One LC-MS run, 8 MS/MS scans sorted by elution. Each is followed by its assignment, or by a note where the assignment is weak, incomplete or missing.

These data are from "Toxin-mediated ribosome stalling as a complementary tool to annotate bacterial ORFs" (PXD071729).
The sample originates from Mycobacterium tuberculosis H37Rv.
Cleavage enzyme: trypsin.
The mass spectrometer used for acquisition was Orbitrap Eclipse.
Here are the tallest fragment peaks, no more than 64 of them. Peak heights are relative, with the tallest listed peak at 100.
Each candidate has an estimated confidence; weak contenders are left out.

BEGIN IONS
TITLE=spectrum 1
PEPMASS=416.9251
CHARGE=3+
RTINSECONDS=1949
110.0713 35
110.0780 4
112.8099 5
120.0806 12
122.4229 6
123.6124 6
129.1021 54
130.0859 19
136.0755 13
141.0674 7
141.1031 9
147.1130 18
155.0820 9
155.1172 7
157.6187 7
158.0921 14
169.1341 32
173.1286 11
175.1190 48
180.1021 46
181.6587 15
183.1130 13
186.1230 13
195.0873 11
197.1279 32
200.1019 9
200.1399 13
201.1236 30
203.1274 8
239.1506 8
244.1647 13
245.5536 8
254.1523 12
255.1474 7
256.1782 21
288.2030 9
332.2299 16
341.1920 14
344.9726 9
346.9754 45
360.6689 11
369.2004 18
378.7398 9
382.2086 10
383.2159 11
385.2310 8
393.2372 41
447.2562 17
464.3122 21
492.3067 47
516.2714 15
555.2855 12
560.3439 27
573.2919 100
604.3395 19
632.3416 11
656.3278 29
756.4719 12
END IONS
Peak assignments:
129.10,y1-18
492.31,b4
393.24,b3
110.07,H immonium
560.34,y5
464.31,a4
256.18,b2
130.09,y1-17
147.11,y1
447.26,y4
332.23,y3
756.47,y7
120.08,b2-17^2
378.74,y7^2
239.15,b2-17
Interpretation: VRHVPVLDGKK selected as M+1 (99%)
Elemental formula: C56H98N18O14; Share of listed intensity explained: 33%; Backbone bonds with an ion: 7 of 10; Protein match: Conserved protein (Rv2406c, P71737); Location: 100-110

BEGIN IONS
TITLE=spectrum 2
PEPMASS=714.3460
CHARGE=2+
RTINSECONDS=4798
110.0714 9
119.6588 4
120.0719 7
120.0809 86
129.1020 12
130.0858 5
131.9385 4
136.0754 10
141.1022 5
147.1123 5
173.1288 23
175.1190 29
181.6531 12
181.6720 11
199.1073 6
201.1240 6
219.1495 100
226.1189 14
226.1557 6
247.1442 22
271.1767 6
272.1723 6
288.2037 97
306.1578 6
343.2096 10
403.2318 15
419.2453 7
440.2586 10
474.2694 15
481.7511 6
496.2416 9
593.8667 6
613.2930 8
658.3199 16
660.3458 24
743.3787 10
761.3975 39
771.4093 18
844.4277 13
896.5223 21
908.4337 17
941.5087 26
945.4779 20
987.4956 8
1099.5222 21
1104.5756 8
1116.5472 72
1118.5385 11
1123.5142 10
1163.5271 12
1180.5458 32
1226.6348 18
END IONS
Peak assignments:
219.15,a2
288.20,y2
120.08,F immonium
1116.55,y10-64
761.40,y6
1180.55,y10
175.12,y1
660.35,y5
247.14,b2
945.48,y8-64
908.43,y7
474.27,y4
403.23,y3
1163.53,y10-17
1123.51,y9
743.38,y6-18
496.24,y8-18^2
271.18,y2-17
Interpretation: FVGNTM(+15.99)TWADLR selected as M+1 (99%)
Elemental formula: C63H95N17O19S; Share of listed intensity explained: 63%; Backbone bonds with an ion: 9 of 11; Protein match: Probable fatty-acid-CoA ligase FadD5 (Fatty-acid-CoA synthetase) (Fatty-acid-CoA synthase) (fadD5, O07411); Location: 47-58

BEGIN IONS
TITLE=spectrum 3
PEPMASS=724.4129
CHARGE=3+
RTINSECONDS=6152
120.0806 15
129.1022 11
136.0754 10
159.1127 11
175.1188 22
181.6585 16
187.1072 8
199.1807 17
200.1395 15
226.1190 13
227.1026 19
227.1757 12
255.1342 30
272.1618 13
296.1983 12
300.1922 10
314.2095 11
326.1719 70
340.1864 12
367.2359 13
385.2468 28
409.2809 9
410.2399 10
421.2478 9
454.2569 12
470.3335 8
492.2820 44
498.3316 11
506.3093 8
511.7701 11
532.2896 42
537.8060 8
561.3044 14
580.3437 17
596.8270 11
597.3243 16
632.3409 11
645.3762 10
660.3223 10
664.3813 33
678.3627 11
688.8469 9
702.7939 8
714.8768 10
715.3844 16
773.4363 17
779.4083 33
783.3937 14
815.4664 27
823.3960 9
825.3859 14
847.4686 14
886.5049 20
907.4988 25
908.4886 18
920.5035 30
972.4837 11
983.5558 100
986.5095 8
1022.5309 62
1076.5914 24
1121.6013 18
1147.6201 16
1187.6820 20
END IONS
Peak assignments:
983.56,y9
492.28,y9^2
815.47,y7
175.12,y1
1187.68,b10
886.50,y8
200.14,a2
226.12,int(PAG)
340.19,int(PEL)
537.81,b9^2
Interpretation: NLLHEKPELIPAGVEELLR selected as M+1 (85%); else another sequence or form (15%)
Elemental formula: C98H164N26O29; Share of listed intensity explained: 24%; Backbone bonds with an ion: 5 of 18; Protein match: Mycocyclosin synthase (cyp121, P9WPP7); Location: 257-275

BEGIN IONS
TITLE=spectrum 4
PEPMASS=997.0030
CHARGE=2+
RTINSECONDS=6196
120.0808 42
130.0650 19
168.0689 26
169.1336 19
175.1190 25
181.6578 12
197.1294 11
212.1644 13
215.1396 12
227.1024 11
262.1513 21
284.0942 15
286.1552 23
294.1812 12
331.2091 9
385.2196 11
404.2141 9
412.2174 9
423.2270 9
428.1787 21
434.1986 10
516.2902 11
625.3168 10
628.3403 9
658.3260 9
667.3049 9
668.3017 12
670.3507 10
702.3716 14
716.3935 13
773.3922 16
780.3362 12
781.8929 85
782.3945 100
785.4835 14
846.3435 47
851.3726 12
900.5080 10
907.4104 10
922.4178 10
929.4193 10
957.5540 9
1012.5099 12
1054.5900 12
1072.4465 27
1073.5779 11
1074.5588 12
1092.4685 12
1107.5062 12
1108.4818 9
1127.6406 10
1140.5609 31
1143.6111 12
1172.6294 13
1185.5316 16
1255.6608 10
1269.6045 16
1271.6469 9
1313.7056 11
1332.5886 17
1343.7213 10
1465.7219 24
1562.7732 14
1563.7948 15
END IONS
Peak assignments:
782.39,y13^2 M+1
781.89,y13^2
120.08,F immonium
1140.56,y9
175.12,y1
1465.72,y12
1269.60,y10
702.37,y5
1562.77,y13
1012.51,y7
294.18,int(PPV)
215.14,b2
516.29,y4
197.13,b2-18
412.22,b4-18
423.23,int(PPVE)
Interpretation: ITTNPPVEGAFYWLNNR selected as M+1 (99%)
Elemental formula: C92H134N24O26; Share of listed intensity explained: 39%; Backbone bonds with an ion: 9 of 16; Protein match: L,D-transpeptidase 2 (ldtB, I6Y9J2); Location: 190-206

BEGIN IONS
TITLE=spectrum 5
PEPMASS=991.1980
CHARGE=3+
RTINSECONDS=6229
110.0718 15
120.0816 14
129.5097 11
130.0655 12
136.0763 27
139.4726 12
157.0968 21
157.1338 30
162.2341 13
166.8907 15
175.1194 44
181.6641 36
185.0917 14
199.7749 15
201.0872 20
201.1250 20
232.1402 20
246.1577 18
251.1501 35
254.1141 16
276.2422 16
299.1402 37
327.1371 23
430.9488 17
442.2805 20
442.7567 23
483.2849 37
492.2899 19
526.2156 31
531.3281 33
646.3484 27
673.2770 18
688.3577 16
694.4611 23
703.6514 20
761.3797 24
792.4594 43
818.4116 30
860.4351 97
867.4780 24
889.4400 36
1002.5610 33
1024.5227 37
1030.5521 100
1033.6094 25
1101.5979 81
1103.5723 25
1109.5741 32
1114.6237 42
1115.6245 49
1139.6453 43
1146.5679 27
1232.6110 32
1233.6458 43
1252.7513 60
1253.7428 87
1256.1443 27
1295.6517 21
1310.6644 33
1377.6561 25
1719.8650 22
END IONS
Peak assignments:
1030.55,y10
860.44,y8
1101.60,y11
1252.75,b12
175.12,y1
1139.65,b11
483.28,b9-18^2
251.15,b2
531.33,y5
1232.61,y12
1256.14,b26^2
646.35,y6
867.48,b8-17
761.38,y7
442.76,b8^2
157.10,int(VG)
201.13,int(TV)
442.28,y4-18
492.29,b9^2
246.16,y2
110.07,H immonium
185.09,int(PS)
Interpretation: LHPLPPQTVVGIPSSAGSMAGLVDDATLAR selected as M+1 (99%)
Elemental formula: C130H216N36O41S; Share of listed intensity explained: 44%; Backbone bonds with an ion: 15 of 29; Protein match: Coproporphyrinogen III oxidase (cgoX, P9WMP1); Location: 98-127

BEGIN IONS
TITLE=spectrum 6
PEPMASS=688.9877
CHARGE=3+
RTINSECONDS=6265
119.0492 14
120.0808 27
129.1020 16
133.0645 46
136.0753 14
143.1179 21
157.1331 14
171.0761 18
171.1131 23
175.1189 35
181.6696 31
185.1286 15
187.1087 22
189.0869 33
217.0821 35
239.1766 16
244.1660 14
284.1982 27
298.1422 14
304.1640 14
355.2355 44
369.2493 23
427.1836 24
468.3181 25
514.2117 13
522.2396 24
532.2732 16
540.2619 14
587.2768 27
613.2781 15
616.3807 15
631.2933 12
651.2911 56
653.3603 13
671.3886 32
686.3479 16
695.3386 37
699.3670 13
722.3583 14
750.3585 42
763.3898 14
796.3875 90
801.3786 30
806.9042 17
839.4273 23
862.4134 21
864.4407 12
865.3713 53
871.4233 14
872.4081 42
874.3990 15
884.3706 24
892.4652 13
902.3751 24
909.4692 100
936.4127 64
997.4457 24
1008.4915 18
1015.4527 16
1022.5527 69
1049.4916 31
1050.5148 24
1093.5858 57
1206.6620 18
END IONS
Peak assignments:
936.41,y8
865.37,y7
750.36,y6
872.41,y8-64
217.08,b2
175.12,y1
189.09,a2
1049.49,y9
801.38,y7-64
587.28,y5-64
884.37,b9-18
997.45,b10-18
902.38,b9
427.18,int(PAEE)
522.24,y4
686.35,y6-64
1015.45,b10
298.14,int(PAE)
Interpretation: SETSAPAEELLADVEEAM(+15.99)R selected as M+1 (90%)
Elemental formula: C84H138N22O36S; Share of listed intensity explained: 32%; Backbone bonds with an ion: 8 of 18; Protein match: Conserved protein (Rv1466, O53157); Location: 2-20

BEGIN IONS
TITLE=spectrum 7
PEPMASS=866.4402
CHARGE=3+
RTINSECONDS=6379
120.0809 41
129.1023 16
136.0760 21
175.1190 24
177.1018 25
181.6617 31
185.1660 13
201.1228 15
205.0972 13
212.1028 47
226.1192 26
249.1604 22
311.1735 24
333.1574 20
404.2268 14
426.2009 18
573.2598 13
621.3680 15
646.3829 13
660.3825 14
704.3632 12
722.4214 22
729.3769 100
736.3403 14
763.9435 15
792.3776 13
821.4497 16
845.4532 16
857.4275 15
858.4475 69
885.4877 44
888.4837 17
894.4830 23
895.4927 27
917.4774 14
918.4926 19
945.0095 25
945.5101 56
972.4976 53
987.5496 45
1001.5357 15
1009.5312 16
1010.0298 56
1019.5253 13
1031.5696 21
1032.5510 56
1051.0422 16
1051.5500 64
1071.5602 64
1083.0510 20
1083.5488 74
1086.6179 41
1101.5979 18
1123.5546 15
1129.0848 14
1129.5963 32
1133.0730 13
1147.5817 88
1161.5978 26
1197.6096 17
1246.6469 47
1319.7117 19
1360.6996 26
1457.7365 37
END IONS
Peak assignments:
1083.55,y20^2 M+1
1051.55,y20-64^2 M+1
1010.03,y19^2 M+1
945.51,y18^2 M+1
885.49,y17-18^2
120.08,F immonium
177.10,a2
945.01,y18^2
175.12,y1
894.48,y17^2
1083.05,y20^2
333.16,b4
1051.04,y20-64^2
1009.53,y19^2
205.10,b2
Interpretation: GFAGVM(+15.99)ETFDNTRPIVAAMAVGIGR selected as M+1 (90%)
Elemental formula: C113H182N32O34S2; Share of listed intensity explained: 28%; Backbone bonds with an ion: 7 of 24; Protein match: Probable acyl-CoA dehydrogenase FadE23 (fadE23, P95186); Location: 243-267

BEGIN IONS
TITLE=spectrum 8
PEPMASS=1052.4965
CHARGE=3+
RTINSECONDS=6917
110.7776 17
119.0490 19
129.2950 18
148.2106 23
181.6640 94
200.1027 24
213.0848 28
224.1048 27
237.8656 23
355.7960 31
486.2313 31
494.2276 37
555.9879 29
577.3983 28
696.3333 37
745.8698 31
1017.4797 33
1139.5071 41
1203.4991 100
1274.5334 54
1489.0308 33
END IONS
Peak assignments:
1203.50,y10
1274.53,y11
1139.51,y10-64
494.23,y4
200.10,b2
Interpretation: AQSILDNQFYQTVATSLAGTQEYMAM(+15.99)EK selected as M+1 (55%); else another sequence or form (45%)